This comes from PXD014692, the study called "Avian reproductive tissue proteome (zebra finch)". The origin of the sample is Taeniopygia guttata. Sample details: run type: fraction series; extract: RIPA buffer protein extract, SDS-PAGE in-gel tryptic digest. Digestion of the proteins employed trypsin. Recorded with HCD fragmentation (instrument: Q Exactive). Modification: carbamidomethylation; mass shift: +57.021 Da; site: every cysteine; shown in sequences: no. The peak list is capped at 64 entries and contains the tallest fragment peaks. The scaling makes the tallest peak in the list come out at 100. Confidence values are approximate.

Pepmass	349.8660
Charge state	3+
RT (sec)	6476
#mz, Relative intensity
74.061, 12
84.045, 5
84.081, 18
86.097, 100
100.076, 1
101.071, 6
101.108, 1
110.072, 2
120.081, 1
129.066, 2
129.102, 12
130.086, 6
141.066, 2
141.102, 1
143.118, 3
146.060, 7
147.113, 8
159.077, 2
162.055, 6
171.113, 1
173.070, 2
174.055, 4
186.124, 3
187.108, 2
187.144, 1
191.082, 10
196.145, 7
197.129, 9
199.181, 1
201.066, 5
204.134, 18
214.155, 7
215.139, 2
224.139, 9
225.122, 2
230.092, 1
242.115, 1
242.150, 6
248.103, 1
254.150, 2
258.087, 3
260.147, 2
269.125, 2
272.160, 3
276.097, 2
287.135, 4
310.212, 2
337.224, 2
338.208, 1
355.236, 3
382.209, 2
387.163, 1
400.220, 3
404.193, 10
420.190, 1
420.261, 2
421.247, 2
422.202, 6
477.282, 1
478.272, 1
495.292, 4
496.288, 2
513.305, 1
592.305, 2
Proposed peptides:
- QLITGLW(diox)GK, highly likely, 90%
Calculated mass: 1046.5760 Da | Precursor error: +0.1 ppm | Backbone bonds with an ion: 7 of 8 | Precursor neutral mass: 1046.576 Da | Residues the ladder does not order: Q1-L2
Interpreted peaks:
mz,ion
74.061,y1++
84.045,immonium Q-NH3
84.081,immonium K-NH3
86.097,immonium L/I
101.071,a1+
101.108,immonium K
129.102,y1-H2O+
130.086,y1-NH3+
141.066,TG-H2O internal
143.118,GL-CO internal
147.113,y1+
159.077,TG internal
171.113,GL internal
186.124,y2-H2O+
187.108,y2-NH3+
187.144,IT-CO internal
197.129,IT-H2O internal
204.134,y2+
214.155,a2+
215.139,IT internal
224.139,b2-H2O+
225.122,b2-NH3+
242.150,b2+
248.103,W(diox)G-CO internal
254.150,ITG-H2O internal
272.160,ITG internal
276.097,W(diox)G internal
337.224,b3-H2O+
338.208,b3-NH3+
355.236,b3+
404.193,y3-H2O+
422.202,y3+
495.292,b5-H2O+
513.305,b5+
592.305,y5+